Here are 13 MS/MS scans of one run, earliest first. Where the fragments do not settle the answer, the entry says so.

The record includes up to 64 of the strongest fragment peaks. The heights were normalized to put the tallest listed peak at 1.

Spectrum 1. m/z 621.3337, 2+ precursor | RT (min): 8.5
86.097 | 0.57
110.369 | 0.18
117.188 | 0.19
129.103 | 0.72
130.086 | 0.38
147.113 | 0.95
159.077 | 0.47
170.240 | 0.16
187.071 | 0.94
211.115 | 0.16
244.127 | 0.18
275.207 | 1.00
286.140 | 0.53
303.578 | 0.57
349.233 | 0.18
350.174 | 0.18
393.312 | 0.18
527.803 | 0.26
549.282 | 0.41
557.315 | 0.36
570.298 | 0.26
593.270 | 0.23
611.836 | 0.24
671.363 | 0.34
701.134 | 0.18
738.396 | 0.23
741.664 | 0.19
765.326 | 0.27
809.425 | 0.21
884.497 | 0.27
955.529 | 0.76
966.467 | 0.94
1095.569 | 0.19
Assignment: DAVAGRPPSDKK with an M+1 precursor
Conf.: 0.99
Mods: none
Monoisotopic mass: 1239.6571 Da
Share of listed intensity explained: 64%
Annotation:
m/z 147.113: y1
m/z 275.207: y2
m/z 671.363: y6
m/z 884.497: y8
m/z 955.529: y9
m/z 527.803: y10^2+
m/z 187.071: b2
m/z 286.140: b3
m/z 570.298: b6
m/z 966.467: b10
m/z 129.103: y1-H2O
m/z 130.086: y1-NH3
m/z 159.077: a2
m/z 611.836: parent-H2O^2+
m/z 244.127: int(DK)

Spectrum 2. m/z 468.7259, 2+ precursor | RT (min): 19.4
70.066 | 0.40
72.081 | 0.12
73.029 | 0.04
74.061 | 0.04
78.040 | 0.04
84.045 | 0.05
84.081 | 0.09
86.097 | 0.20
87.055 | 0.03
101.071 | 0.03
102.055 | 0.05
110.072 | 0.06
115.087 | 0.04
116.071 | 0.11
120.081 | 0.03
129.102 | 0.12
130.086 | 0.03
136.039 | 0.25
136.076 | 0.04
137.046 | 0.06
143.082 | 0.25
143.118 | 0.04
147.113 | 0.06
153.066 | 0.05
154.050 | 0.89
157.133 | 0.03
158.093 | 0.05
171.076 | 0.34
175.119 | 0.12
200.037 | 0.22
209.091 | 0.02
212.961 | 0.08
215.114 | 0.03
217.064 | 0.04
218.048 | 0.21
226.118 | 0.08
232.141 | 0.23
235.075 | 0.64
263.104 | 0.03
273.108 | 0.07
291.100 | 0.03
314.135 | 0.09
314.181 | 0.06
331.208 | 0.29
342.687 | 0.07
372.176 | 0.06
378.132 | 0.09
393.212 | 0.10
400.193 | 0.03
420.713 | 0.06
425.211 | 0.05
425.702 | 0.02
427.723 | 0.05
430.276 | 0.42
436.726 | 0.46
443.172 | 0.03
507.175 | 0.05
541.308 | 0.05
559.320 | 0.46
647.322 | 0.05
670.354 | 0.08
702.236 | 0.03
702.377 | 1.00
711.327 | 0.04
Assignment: SM(ox)E(me)EVVGR
Conf.: 0.90
Mods: oxidation on M2 and methylation on E3
Monoisotopic mass: 935.4382 Da
Share of listed intensity explained: 56%
Annotation:
m/z 175.119: y1
m/z 232.141: y2
m/z 331.208: y3
m/z 430.276: y4
m/z 559.320: y5
m/z 702.377: y6
m/z 425.211: y7^2+
m/z 235.075: b2
m/z 378.132: b3
m/z 507.175: b4
m/z 158.093: y1-NH3
m/z 215.114: y2-NH3
m/z 314.181: y3-NH3
m/z 541.308: y5-H2O
m/z 342.687: y6-H2O^2+
m/z 393.212: y7-CH4SO^2+
m/z 171.076: b2-CH4SO
m/z 217.064: b2-H2O
m/z 314.135: b3-CH4SO
m/z 436.726: parent-CH4SO^2+
m/z 263.104: int(M(ox)E(me)-CO)
m/z 273.108: int(E(me)E)
m/z 291.100: int(M(ox)E(me))
m/z 372.176: int(E(me)EV)
m/z 72.081: V immonium
m/z 84.045: E-H2O immonium
m/z 102.055: E immonium

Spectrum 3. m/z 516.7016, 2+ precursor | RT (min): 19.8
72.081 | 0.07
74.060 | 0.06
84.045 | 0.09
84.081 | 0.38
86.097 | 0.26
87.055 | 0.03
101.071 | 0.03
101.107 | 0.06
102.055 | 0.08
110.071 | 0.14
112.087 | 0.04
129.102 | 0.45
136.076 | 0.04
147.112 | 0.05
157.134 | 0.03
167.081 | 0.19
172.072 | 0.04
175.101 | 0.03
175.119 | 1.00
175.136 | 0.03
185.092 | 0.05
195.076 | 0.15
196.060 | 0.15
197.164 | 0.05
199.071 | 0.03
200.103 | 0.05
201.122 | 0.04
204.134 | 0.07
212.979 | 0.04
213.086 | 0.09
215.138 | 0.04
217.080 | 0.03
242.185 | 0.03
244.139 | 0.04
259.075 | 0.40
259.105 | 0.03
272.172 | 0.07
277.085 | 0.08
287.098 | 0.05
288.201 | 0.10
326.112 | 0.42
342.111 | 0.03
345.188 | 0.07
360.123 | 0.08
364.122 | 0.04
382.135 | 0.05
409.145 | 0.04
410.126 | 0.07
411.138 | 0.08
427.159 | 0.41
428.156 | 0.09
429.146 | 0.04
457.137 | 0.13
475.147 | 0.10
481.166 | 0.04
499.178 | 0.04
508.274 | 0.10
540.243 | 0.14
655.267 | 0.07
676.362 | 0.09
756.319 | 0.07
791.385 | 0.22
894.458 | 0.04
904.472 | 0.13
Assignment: EM(ox)TDLTC(triox)R
Conf.: 0.90
Mods: oxidation on M2 and trioxidation on C7
Monoisotopic mass: 1031.3900 Da
Share of listed intensity explained: 48%
Annotation:
m/z 175.119: y1
m/z 326.112: y2
m/z 427.159: y3
m/z 540.243: y4
m/z 655.267: y5
m/z 756.319: y6
m/z 277.085: b2
m/z 409.145: y3-H2O
m/z 213.086: b2-CH4SO
m/z 259.075: b2-H2O
m/z 360.123: b3-H2O
m/z 475.147: b4-H2O
m/z 102.055: a1
m/z 199.071: int(TD-H2O)
m/z 215.138: int(LT)
m/z 217.080: int(TD)
m/z 74.060: T immonium
m/z 84.045: E-H2O immonium
m/z 86.097: L/I immonium
m/z 112.087: R-NH3 immonium

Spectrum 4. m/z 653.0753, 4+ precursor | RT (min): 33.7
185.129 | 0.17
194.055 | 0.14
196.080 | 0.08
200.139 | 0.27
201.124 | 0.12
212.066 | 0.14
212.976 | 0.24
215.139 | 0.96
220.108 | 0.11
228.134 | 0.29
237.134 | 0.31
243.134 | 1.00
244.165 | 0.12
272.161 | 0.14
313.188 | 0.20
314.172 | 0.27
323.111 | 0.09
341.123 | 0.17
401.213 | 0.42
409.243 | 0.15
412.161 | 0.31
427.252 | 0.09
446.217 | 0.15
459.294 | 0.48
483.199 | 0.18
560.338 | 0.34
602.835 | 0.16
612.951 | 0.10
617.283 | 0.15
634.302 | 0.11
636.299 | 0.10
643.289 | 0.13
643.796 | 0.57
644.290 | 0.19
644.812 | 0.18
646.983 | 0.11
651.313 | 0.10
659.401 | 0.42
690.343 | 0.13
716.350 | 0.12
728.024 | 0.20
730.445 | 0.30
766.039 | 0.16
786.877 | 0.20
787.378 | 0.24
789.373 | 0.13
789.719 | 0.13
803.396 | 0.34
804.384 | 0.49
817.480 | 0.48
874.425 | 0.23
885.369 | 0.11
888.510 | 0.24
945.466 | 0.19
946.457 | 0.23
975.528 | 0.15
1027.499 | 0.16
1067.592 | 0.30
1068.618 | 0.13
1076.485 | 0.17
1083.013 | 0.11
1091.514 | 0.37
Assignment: LEAIEDDTVKETDSSSASAVTPSKK with an M+1 precursor
Conf.: 0.90
Mods: none
Monoisotopic mass: 2607.2763 Da
Share of listed intensity explained: 45%
Annotation:
m/z 459.294: y4
m/z 560.338: y5
m/z 659.401: y6
m/z 730.445: y7
m/z 817.480: y8
m/z 409.243: y8^2+
m/z 888.510: y9
m/z 975.528: y10
m/z 1091.514: y21^2+
m/z 728.024: y21^3+
m/z 243.134: b2
m/z 314.172: b3
m/z 427.252: b4
m/z 272.161: y5-NH3^2+
m/z 803.396: y16-NH3^2+
m/z 1083.013: y21-NH3^2+
m/z 215.139: a2
m/z 185.129: int(AI)
m/z 201.124: int(TV)
m/z 313.188: int(PSK)

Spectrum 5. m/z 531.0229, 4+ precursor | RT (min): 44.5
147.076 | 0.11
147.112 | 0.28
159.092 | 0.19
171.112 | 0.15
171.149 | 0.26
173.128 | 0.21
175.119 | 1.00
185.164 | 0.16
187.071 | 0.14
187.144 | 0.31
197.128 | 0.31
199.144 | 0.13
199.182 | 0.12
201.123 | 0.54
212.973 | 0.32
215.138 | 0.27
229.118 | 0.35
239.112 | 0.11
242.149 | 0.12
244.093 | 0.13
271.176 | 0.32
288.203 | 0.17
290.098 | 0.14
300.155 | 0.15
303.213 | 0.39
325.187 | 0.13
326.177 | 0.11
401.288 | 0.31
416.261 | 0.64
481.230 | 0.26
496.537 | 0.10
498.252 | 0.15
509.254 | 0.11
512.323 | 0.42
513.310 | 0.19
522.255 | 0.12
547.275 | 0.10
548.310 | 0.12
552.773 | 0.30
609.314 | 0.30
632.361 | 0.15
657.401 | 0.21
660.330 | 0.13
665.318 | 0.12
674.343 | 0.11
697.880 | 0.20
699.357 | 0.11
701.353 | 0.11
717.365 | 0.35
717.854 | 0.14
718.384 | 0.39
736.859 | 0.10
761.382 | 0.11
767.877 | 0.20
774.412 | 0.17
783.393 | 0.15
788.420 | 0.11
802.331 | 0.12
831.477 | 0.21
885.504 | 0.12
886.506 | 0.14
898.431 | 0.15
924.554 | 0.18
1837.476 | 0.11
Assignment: QLMTLTSELSQARDEN(deam)KR
Conf.: 0.95
Mods: deamidation on N16
Monoisotopic mass: 2120.0532 Da
Share of listed intensity explained: 19%
Annotation:
m/z 175.119: y1
m/z 303.213: y2
m/z 547.275: y4
m/z 509.254: y8^2+
m/z 552.773: y9^2+
m/z 609.314: y10^2+
m/z 767.877: y13^2+
m/z 242.149: b2
m/z 665.318: y11-NH3^2+

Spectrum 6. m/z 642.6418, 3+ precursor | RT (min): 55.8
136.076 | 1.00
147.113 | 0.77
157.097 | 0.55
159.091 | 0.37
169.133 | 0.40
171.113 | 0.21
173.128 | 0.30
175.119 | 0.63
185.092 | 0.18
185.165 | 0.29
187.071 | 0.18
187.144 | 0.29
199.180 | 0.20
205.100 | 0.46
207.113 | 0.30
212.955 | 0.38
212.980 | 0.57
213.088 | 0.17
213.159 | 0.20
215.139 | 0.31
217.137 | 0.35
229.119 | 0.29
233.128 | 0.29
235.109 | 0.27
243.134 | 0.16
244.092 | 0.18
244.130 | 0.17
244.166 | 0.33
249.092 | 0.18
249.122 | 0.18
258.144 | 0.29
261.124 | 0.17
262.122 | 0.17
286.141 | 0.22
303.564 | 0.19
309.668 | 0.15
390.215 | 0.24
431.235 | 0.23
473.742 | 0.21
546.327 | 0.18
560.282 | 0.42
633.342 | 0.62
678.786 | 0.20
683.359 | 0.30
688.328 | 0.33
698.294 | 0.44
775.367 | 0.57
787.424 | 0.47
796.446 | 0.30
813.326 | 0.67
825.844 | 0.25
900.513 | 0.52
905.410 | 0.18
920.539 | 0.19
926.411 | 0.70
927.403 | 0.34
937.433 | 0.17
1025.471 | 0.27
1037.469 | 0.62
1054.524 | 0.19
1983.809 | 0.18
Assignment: IMSSIGEGIDFSQEQQR with an M+1 precursor
Conf.: 0.90
Mods: none
Monoisotopic mass: 1923.8996 Da
Share of listed intensity explained: 17%
Annotation:
m/z 175.119: y1
m/z 431.235: y3
m/z 560.282: y4
m/z 688.328: y5
m/z 1037.469: y8
m/z 775.367: b8
m/z 905.410: y7-NH3
m/z 217.137: a2

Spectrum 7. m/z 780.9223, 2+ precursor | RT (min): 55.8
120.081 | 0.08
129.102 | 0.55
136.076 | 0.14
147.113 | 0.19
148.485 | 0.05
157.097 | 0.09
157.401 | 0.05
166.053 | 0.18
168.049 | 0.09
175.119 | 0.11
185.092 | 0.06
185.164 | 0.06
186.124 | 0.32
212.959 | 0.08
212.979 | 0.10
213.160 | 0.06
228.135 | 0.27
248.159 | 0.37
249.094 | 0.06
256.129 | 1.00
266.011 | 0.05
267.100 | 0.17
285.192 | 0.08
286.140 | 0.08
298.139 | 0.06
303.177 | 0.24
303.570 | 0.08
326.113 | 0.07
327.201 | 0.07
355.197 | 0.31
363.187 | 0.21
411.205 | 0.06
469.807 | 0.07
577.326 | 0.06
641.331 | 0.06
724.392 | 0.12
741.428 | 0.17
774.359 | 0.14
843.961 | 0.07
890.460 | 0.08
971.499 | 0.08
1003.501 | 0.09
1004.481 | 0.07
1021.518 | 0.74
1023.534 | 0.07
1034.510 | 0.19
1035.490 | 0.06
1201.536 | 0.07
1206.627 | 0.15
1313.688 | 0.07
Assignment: (fo)-GGLVGKPAEFTIDTK
Conf.: 0.90
Mods: formylation on the N-terminus
Monoisotopic mass: 1559.8195 Da
Share of listed intensity explained: 65%
Annotation:
m/z 147.113: y1
m/z 248.159: y2
m/z 363.187: y3
m/z 577.326: y5
m/z 724.392: y6
m/z 1021.518: y9
m/z 1206.627: y11
m/z 256.129: b3
m/z 355.197: b4
m/z 1313.688: b13
m/z 129.102: y1-H2O
m/z 1003.501: y9-H2O
m/z 1004.481: y9-NH3
m/z 228.135: a3
m/z 327.201: a4
m/z 157.097: int(VG)
m/z 185.164: int(LV-CO)
m/z 186.124: int(GK)
m/z 213.160: int(LV)
m/z 285.192: int(VGK)
m/z 298.139: int(PAE)
m/z 120.081: F immonium

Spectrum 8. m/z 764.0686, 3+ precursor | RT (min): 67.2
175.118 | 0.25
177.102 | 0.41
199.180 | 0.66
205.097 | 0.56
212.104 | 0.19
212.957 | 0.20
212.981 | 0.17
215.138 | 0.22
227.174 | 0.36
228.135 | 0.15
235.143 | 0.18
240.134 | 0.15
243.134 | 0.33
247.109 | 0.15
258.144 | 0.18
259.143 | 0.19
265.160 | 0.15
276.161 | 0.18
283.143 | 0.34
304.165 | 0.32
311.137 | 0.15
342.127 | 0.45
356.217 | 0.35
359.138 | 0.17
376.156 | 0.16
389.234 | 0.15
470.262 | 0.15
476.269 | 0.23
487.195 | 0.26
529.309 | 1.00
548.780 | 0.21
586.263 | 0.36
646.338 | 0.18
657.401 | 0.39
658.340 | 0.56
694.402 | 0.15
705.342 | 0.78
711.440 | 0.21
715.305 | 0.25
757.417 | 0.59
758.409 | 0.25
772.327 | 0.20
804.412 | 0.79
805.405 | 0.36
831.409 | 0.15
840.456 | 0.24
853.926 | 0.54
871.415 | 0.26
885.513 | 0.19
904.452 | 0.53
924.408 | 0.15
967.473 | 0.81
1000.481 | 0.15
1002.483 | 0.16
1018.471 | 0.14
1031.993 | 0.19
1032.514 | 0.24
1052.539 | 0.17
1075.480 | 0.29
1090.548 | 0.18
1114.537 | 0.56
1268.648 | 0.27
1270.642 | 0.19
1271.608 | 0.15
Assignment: ILELNPEDFSVM(ox)VEPGVTRK with an M+1 precursor
Conf.: 0.75
Other candidates: none of these (0.25)
Annotation:
m/z 657.401: y6
m/z 885.513: y8
m/z 805.405: y14^2+
m/z 853.926: y15^2+
m/z 967.473: y17^2+
m/z 1031.993: y18^2+
m/z 227.174: b2
m/z 356.217: b3
m/z 199.180: a2
m/z 240.134: int(GVT-H2O)
m/z 258.144: int(GVT)
m/z 342.127: int(PED)
m/z 470.262: int(LELN)

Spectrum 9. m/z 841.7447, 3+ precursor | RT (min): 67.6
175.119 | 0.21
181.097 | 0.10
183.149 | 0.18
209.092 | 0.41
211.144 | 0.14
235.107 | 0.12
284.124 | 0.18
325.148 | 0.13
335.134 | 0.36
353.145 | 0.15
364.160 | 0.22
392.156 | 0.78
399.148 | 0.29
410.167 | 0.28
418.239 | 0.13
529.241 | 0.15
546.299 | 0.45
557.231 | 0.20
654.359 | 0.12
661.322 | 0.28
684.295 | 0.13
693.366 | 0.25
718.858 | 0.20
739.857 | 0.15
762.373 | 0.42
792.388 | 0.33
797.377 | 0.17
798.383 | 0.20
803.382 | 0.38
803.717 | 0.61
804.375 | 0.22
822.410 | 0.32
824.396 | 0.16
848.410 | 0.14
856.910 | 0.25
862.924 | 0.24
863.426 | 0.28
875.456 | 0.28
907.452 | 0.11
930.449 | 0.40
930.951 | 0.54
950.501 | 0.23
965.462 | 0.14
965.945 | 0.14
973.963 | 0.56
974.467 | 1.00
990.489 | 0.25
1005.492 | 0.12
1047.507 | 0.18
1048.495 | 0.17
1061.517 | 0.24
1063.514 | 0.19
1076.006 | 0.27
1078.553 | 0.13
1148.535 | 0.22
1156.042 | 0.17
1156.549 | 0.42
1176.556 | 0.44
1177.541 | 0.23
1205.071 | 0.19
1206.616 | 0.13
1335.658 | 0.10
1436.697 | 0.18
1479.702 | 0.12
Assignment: LPGEDWVFVSSKDADLTDAAQTR with an M+2 precursor
Conf.: 0.99
Mods: none
Monoisotopic mass: 2520.2132 Da
Share of listed intensity explained: 41%
Annotation:
m/z 175.119: y1
m/z 546.299: y5
m/z 661.322: y6
m/z 762.373: y7
m/z 875.456: y8
m/z 990.489: y9
m/z 1061.517: y10
m/z 1176.556: y11
m/z 739.857: y14^2+
m/z 862.924: y16^2+
m/z 1005.492: y18^2+
m/z 1156.042: y21^2+
m/z 803.382: y22^3+
m/z 211.144: b2
m/z 797.377: b7
m/z 930.951: b17^2+
m/z 183.149: a2
m/z 284.124: int(PGE)
m/z 399.148: int(PGED)
m/z 684.295: int(PGEDWV)
m/z 798.383: b7 M+1
m/z 803.717: y22^3+ M+1
m/z 863.426: y16^2+ M+1
m/z 1156.549: y21^2+ M+1

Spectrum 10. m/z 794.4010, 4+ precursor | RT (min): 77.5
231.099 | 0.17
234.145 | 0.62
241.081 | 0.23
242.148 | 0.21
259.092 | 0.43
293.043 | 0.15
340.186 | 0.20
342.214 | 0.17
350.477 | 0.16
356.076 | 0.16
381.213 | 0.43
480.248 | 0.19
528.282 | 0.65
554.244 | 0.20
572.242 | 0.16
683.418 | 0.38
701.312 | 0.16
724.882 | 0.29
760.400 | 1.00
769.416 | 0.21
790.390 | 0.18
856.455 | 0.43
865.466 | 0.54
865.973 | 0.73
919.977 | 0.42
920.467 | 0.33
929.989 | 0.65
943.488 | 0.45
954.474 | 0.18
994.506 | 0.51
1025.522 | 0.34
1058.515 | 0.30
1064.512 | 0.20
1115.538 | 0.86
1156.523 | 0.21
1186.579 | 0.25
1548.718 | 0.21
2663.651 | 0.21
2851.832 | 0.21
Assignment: VVEKDNDVLLHWAPIEEAGDSSQIFFSK with an M+1 precursor
Conf.: 0.99
Mods: none
Monoisotopic mass: 3172.5717 Da
Share of listed intensity explained: 68%
Annotation:
m/z 234.145: y2
m/z 381.213: y3
m/z 528.282: y4
m/z 769.416: y6
m/z 856.455: y7
m/z 943.488: y8
m/z 1058.515: y9
m/z 1115.538: y10
m/z 1186.579: y11
m/z 724.882: b12^2+
m/z 760.400: b13^2+
m/z 865.466: b15^2+
m/z 929.989: b16^2+
m/z 994.506: b17^2+
m/z 231.099: int(EE-CO)
m/z 241.081: int(EE-H2O)
m/z 242.148: int(QI)
m/z 259.092: int(EE)
m/z 340.186: int(PIE)
m/z 865.973: b15^2+ M+1

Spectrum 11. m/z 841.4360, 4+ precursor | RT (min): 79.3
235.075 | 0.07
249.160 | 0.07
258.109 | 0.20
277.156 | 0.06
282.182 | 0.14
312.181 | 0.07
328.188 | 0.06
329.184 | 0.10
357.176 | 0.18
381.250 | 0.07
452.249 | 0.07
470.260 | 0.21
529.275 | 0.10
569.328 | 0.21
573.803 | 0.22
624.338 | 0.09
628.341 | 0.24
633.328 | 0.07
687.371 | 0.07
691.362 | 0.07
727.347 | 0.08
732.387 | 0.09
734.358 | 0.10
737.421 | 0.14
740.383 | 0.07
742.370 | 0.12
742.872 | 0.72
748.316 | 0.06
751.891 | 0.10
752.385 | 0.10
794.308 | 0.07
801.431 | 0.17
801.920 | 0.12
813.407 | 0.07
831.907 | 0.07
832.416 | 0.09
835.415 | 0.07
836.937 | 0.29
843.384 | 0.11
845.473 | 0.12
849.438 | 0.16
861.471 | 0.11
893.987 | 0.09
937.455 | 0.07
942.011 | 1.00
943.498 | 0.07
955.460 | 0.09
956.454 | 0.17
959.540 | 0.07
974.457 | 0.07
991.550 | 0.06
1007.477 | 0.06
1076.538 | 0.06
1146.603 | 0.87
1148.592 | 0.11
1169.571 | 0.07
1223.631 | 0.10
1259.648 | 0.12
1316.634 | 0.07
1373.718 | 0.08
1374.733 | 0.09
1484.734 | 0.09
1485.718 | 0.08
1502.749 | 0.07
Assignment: AADVLVYLADDSM(ox)VPLAVENLPSLSAHELHR with an M+1 precursor
Conf.: 0.99
Mods: oxidation on M13
Monoisotopic mass: 3360.7024 Da
Share of listed intensity explained: 71%
Annotation:
m/z 312.181: y2
m/z 691.362: y5
m/z 849.438: y7
m/z 1146.603: y10
m/z 573.803: y10^2+
m/z 1373.718: y12
m/z 687.371: y12^2+
m/z 1502.749: y13
m/z 751.891: y13^2+
m/z 801.431: y14^2+
m/z 836.937: y15^2+
m/z 942.011: y17^2+
m/z 628.341: y17^3+
m/z 991.550: y18^2+
m/z 258.109: b3
m/z 357.176: b4
m/z 470.260: b5
m/z 569.328: b6
m/z 732.387: b7
m/z 845.473: b8
m/z 832.416: y7-NH3
m/z 1484.734: y13-H2O
m/z 1485.718: y13-NH3
m/z 742.872: y13-H2O^2+
m/z 452.249: b5-H2O
m/z 1316.634: b13-CH4SO
m/z 329.184: a4
m/z 235.075: int(SM(ox))
m/z 249.160: int(YL-CO)
m/z 277.156: int(YL)
m/z 282.182: int(PLA)
m/z 328.188: int(DVL)
m/z 381.250: int(VPLA)
m/z 624.338: int(PLAVEN)
m/z 1374.733: y12 M+1

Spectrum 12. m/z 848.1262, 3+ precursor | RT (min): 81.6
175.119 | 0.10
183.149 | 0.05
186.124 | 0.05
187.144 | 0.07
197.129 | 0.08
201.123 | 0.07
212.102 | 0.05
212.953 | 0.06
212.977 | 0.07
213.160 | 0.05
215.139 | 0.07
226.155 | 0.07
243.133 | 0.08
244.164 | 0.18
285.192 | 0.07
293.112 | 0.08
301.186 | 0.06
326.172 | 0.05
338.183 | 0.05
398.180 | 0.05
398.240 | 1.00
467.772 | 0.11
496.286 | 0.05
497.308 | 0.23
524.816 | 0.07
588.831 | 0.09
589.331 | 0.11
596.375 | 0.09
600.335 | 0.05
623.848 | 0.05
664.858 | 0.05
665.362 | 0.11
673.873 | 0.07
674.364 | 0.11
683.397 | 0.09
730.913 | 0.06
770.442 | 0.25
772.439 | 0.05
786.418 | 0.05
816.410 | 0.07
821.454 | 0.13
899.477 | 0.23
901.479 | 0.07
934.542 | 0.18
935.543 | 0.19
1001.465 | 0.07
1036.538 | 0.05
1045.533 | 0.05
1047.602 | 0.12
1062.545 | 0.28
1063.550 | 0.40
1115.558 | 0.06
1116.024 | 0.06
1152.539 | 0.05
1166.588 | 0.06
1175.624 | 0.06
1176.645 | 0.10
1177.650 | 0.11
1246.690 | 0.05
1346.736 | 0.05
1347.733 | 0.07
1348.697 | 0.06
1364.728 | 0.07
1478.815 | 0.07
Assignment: KGVPNPIDLLESTLYESSVVPGPK with an M+3 precursor
Conf.: 0.99
Mods: none
Monoisotopic mass: 2538.3581 Da
Share of listed intensity explained: 78%
Annotation:
m/z 244.164: y2
m/z 301.186: y3
m/z 398.240: y4
m/z 497.308: y5
m/z 596.375: y6
m/z 683.397: y7
m/z 770.442: y8
m/z 899.477: y9
m/z 1062.545: y10
m/z 1175.624: y11
m/z 1177.650: y22^2+
m/z 186.124: b2
m/z 285.192: b3
m/z 496.286: b5
m/z 821.454: b8
m/z 934.542: b9
m/z 467.772: b9^2+
m/z 1047.602: b10
m/z 1176.645: b11
m/z 588.831: b11^2+
m/z 1364.728: b13
m/z 226.155: y2-H2O
m/z 1045.533: y10-NH3
m/z 1246.690: b12-NH3
m/z 623.848: b12-NH3^2+
m/z 1346.736: b13-H2O
m/z 1347.733: b13-NH3
m/z 673.873: b13-H2O^2+
m/z 674.364: b13-NH3^2+
m/z 730.913: b14-NH3^2+
m/z 187.144: int(TL-CO)
m/z 197.129: int(VP)
m/z 212.102: int(PN)
m/z 215.139: int(TL)
m/z 243.133: int(LE)
m/z 293.112: int(YE)
m/z 326.172: int(PID)
m/z 589.331: b11^2+ M+1
m/z 935.543: b9 M+1
m/z 1063.550: y10 M+1

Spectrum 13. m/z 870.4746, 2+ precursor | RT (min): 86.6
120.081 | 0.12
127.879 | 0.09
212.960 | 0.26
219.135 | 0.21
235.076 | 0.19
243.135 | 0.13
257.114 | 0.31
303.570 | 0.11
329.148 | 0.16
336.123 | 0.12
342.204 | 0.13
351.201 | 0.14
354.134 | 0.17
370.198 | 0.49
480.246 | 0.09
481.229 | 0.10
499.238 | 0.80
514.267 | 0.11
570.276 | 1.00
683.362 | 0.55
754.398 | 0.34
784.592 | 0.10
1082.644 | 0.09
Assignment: (fo)-VEIEAIAVQGPLTTASL
Conf.: 0.40
Other candidates: none of these (0.60)
Annotation:
m/z 219.135: y2
m/z 257.114: b2
m/z 370.198: b3
m/z 499.238: b4
m/z 570.276: b5
m/z 683.362: b6
m/z 754.398: b7
m/z 481.229: b4-H2O
m/z 342.204: a3
m/z 243.135: int(EI)

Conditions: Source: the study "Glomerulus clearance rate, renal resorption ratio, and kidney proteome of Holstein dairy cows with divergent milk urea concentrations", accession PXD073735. Sample source (organism): Bos taurus. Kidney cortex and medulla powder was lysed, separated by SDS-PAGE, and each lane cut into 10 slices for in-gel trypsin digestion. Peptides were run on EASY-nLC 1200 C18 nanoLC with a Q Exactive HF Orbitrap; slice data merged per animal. The sample: strain: German Holstein; material: kidney cortex and medulla; medium: total mixed ration, 15% crude protein. Enzyme used for proteolysis: trypsin. For these measurements the instrument was Q Exactive HF.